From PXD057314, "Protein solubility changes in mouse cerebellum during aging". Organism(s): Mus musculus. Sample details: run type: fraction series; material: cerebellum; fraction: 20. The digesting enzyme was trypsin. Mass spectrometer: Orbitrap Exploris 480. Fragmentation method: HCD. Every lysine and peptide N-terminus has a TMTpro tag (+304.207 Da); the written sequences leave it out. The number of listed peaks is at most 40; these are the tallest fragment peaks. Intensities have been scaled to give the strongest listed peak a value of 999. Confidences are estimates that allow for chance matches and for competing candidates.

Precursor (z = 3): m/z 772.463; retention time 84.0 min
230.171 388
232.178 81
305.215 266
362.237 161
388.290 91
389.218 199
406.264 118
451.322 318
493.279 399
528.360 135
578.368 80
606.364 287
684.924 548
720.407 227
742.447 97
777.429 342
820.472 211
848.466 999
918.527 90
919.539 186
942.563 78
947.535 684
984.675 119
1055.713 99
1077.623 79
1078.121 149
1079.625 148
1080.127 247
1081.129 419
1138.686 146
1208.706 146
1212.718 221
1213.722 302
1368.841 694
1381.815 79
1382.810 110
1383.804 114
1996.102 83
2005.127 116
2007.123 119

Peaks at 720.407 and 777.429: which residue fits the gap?
The step is 57.022; glycine (G) has residue mass 57.021 and matches it.

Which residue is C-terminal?
Residue: lysine (K).

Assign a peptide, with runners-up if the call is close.
GMLNGAVPSEATKK
Confidence: very high, 99%

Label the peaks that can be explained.
305.215 tag ion
362.237 b1
451.322 y1
493.279 b2
528.360 y4^2
578.368 a3
606.364 b3
684.924 y7^2
720.407 b4
777.429 b5
820.472 a6
848.466 b6
918.527 internal PSEATK
919.539 a7
947.535 b7
984.675 y3
1055.713 y4
1368.841 y7

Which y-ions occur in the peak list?
y1, y3, y4 and y7.

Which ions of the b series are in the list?
b1, b2, b3, b4, b5, b6 and b7.

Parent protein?
Isoform GlyT-1A of Sodium- and chloride-dependent glycine transporter 1 (Slc6a9, P28571-1), residues 8 to 21 (shared; other genes: 1).

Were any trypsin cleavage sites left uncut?
The count is 1, after K13.